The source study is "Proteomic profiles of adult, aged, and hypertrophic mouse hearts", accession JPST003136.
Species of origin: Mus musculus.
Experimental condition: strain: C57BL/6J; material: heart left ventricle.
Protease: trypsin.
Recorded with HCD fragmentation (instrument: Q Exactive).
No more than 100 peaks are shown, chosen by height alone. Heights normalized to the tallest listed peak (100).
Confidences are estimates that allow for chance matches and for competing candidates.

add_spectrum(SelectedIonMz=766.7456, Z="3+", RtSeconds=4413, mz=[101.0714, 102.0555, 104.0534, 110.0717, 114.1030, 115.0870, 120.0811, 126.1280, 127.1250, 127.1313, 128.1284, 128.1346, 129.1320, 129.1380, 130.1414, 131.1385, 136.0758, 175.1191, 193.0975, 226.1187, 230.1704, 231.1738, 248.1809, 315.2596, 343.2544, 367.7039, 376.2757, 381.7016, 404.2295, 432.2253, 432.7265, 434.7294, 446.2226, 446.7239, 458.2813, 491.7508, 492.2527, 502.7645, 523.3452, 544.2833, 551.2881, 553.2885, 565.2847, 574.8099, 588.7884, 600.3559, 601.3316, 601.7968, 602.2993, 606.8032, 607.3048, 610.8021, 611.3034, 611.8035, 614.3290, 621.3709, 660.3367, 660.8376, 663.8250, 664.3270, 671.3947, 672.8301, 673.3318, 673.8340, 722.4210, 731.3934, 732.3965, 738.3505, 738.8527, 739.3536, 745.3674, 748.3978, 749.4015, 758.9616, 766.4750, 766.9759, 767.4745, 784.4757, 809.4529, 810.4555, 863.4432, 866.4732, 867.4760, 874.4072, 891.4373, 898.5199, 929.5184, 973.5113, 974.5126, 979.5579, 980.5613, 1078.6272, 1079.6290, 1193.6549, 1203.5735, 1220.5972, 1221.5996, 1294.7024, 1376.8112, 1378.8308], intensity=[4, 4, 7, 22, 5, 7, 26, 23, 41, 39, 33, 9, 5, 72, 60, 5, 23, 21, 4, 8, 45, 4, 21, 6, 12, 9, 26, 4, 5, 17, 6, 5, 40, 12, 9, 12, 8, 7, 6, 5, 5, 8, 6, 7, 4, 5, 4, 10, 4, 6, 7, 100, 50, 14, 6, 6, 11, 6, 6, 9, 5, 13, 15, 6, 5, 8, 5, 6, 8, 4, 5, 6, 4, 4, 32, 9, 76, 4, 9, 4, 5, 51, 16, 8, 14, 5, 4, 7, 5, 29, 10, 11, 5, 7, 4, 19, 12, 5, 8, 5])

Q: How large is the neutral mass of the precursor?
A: By the relation M = (m/z − 1.00728) × 3, M is 2297.215 Da.

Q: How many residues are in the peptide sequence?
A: Length: 18 residues.

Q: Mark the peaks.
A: y1 +R 175.1191, y5 621.3709, y6 +T 722.4210, y7 +S 809.4529, y8 +G 866.4732, y9 +L 979.5579, y10 +V 1078.6272, y11 +D 1193.6549, y12 +T 1294.7024, b4²⁺ 381.7016, b5 +E 891.4373, b5²⁺ 446.2226, b6²⁺ +I 502.7645, b7²⁺ +T 553.2885, b8 +D 1220.5972, b8²⁺ 610.8021, b9²⁺ +V 660.3367, y3-NH3 404.2295, b3-NH3 614.3290, b4-NH3 745.3674, b5-NH3 874.4072, b7-H2O²⁺ 544.2833, b8-NH3 1203.5735, b8-H2O²⁺ 601.7968, a5 863.4432, E immonium 102.0555, M immonium 104.0534, F immonium 120.0811, intact tag 230.1704, reporter 126.1280, reporter 127.1250, reporter 127.1313, reporter 128.1284, reporter 128.1346, reporter 129.1320, reporter 129.1380, reporter 130.1414, reporter 131.1385, intact tag iso1 231.1738, b5²⁺ iso1 446.7239, b8-H2O²⁺ iso1 602.2993, b8²⁺ iso1 611.3034, b8²⁺ iso2 611.8035, b9²⁺ iso1 660.8376, y7 iso1 810.4555, y8 iso1 867.4760, y9 iso1 980.5613, y10 iso1 1079.6290, b8 iso1 1221.5996

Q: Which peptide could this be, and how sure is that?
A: [+229.1629]-RMNMEITDVLGSTSLFVR 99%
Probable co-eluting peptide: [+229.1629]-LQEALNLFK[+229.1629] (2+), giving y1 376.2757, y2 523.3452, b3 600.3559, b4 671.3947, b5 784.4757, b6 898.5199